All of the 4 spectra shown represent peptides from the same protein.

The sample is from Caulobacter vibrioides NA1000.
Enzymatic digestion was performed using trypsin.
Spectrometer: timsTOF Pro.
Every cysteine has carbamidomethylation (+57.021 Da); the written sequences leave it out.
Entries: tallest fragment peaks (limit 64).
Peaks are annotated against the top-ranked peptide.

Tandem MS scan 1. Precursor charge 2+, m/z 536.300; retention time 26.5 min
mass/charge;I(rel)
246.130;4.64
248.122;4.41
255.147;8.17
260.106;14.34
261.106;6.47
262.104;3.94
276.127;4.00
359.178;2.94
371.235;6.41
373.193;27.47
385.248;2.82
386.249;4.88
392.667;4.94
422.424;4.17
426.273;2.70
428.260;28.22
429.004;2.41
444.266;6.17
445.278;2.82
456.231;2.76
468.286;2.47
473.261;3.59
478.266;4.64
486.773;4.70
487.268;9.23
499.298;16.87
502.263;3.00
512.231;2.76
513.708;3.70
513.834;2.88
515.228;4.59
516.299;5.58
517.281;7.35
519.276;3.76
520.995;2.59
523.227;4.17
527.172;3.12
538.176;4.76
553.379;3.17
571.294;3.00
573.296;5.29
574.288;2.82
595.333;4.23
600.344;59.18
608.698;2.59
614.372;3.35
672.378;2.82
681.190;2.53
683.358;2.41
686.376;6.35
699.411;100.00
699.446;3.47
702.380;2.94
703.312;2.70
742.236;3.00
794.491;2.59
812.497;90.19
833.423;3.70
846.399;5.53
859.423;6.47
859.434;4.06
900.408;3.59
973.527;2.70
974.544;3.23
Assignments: {"y(3)": 371.235, "y(4)": 428.260, "y(5)": 499.298, "y(6)": 600.344, "y(7)": 699.411, "y(8)": 812.497, "y(9)(2+)": 486.773, "b(2)": 260.106, "b(3)": 373.193, "y(2)-NH3": 255.147, "y(8)-H2O": 794.491, "b(7)-H2O": 683.358}
Peptide call: VCIVTAGVPR
Posterior probability: 0.99

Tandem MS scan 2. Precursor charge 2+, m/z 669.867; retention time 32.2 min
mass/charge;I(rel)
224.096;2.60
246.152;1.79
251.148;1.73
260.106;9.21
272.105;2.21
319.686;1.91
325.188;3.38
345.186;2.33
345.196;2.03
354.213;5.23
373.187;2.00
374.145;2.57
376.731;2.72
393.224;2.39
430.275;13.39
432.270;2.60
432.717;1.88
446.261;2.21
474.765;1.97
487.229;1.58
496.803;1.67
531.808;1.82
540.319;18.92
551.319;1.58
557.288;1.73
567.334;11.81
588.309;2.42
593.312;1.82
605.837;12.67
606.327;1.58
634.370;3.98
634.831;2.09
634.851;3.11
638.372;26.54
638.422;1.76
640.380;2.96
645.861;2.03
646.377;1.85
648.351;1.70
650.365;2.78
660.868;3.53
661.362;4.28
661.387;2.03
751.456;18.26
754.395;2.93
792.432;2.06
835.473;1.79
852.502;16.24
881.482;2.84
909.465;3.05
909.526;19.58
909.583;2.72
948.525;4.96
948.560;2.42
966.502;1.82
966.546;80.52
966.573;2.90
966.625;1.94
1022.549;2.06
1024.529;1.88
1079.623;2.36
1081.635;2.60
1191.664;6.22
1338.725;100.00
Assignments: {"y(2)": 246.152, "y(4)": 430.275, "y(5)": 567.334, "y(6)": 638.372, "y(7)": 751.456, "y(8)": 852.502, "y(9)": 909.526, "y(10)": 966.546, "y(11)": 1079.623, "y(11)(2+)": 540.319, "y(12)(2+)": 605.837, "b(3)": 260.106, "b(4)": 373.187, "b(6)": 487.229, "b(10)": 909.465, "b(11)": 1022.549, "y(8)-NH3": 835.473, "y(9)-H2O(2+)": 446.261, "y(10)-H2O": 948.525, "y(10)-H2O(2+)": 474.765, "y(11)-NH3(2+)": 531.808, "b(9)-H2O": 754.395, "a(4)": 345.196, "prec-H2O(2+)": 660.868, "prec-NH3(2+)": 661.362, "prec": 1338.725, "HI internal": 251.148, "AHIA internal": 393.224}
Peptide call: AGMIGGTLAHIAAR
Posterior probability: 0.99

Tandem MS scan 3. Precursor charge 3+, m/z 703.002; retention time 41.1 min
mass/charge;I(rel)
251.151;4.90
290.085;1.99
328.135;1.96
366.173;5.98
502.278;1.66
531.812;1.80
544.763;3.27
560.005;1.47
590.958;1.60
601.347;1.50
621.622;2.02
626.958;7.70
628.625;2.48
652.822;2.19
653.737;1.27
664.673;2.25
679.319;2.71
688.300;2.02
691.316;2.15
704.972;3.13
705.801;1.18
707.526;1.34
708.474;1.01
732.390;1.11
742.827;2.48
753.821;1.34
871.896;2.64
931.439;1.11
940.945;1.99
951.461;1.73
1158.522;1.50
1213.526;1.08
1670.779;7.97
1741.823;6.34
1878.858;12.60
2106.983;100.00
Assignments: {"y(4)": 502.278, "y(5)": 601.347, "y(6)": 732.390, "y(11)": 1213.526, "y(15)": 1670.779, "y(16)": 1741.823, "y(17)": 1878.858, "y(17)(3+)": 626.958, "b(3)": 366.173, "b(9)": 951.461, "b(10)(2+)": 544.763, "b(13)(2+)": 688.300, "b(14)(2+)": 753.821, "prec": 2106.983}
Peptide call: DIHAWTLGGHGDDMVPMVR
Posterior probability: 0.99

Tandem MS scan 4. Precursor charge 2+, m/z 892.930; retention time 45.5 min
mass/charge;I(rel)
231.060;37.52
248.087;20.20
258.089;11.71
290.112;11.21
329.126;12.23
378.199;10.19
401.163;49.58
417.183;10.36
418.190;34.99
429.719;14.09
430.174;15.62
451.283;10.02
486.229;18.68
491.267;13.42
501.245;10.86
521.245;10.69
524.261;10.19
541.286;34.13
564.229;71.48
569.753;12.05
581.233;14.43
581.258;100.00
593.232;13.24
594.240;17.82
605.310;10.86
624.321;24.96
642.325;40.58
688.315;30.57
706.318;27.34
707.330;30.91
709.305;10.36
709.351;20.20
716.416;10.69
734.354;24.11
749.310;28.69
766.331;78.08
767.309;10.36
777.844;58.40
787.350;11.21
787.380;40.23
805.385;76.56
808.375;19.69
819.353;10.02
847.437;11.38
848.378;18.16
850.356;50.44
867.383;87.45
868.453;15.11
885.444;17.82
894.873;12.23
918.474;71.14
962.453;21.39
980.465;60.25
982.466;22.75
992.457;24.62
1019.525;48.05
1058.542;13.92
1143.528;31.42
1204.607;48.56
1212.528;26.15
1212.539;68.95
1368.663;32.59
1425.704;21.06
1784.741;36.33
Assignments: {"y(2)": 248.087, "y(4)": 418.190, "y(5)": 581.258, "y(6)": 709.305, "y(7)": 766.331, "y(8)": 867.383, "y(9)": 980.465, "y(10)": 1143.528, "b(5)": 541.286, "b(6)": 642.325, "b(7)": 805.385, "b(8)": 918.474, "b(9)": 1019.525, "b(11)": 1204.607, "y(2)-NH3": 231.060, "y(4)-NH3": 401.163, "y(5)-NH3": 564.229, "y(7)-NH3": 749.310, "y(8)-NH3": 850.356, "y(9)-H2O": 962.453, "b(6)-H2O": 624.321, "b(7)-H2O": 787.380, "b(10)-H2O": 1058.542, "PC internal": 258.089, "PCA internal": 329.126, "TYL internal": 378.199, "PCAT internal": 430.174, "PCATYL internal": 706.318}
Peptide call: VLPCATYLTGQYGLND
Posterior probability: 0.99

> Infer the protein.
Malate dehydrogenase (mdh, B8GVT2).

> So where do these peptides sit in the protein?
AGMIGGTLAHIAAR (11-24), VCIVTAGVPR (74-83), DIHAWTLGGHGDDMVPMVR (167-185), VLPCATYLTGQYGLND (253-268).

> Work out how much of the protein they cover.
59 of 320 residues, which is 18%.